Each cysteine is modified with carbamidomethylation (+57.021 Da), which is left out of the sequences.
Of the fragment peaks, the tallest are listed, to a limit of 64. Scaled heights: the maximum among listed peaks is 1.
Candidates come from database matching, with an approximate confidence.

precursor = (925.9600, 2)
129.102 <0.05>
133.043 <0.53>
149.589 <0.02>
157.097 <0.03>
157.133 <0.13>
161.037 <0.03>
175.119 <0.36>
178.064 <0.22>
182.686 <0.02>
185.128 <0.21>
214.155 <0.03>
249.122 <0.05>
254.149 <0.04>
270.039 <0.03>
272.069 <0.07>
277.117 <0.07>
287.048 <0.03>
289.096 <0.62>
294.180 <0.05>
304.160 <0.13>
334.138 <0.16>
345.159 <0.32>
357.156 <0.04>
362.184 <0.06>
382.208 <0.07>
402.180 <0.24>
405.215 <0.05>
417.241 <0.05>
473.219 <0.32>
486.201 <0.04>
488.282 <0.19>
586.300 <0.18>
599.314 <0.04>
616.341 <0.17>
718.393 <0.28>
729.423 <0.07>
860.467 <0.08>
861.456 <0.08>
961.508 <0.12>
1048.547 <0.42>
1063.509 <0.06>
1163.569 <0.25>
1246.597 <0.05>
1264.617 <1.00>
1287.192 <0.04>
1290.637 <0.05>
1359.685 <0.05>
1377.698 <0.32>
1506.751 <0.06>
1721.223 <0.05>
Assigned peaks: 175.119: y1 +R; 304.160: y2 +E; 417.241: y3 +I; 488.282: y4 +A; 616.341: y5 +Q; 729.423: y6 +L; 860.467: y7 +M; 961.508: y8 +T; 1048.547: y9 +S; 1163.569: y10 +D; 1264.617: y11 +T; 1377.698: y12 +I; 185.128: b2 +AL; 345.159: b3 +C; 473.219: b4 +Q; 586.300: b5 +I; 599.314: y5-NH3; 1246.597: y11-H2O; 1359.685: y12-H2O; 157.133: a2; 289.096: internal CQ; 402.180: internal LCQ; 133.043: imm(C(cam))
Likeliest peptide: ALCQITDSTMLQAIER with an M+1 precursor
Confidence: 0.90
Other contenders: none found
Modifications: only the fixed ones | Chemical formula: C76H132N22O27S2 | Matched intensity: 76% | Backbone bonds with an ion: 14 of 15 | Organism: Homo sapiens | Observed mass: 1849.905 Da (M+1 peak)

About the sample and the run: Organism: Homo sapiens. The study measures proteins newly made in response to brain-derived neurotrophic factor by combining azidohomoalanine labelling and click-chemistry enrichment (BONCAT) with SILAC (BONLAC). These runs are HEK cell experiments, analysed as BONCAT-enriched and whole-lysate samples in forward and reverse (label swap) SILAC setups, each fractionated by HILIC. Sample conditions: material: cultured cells; fraction: HILIC fraction 10. The digest was prepared with trypsin. Peptide fragmentation: HCD.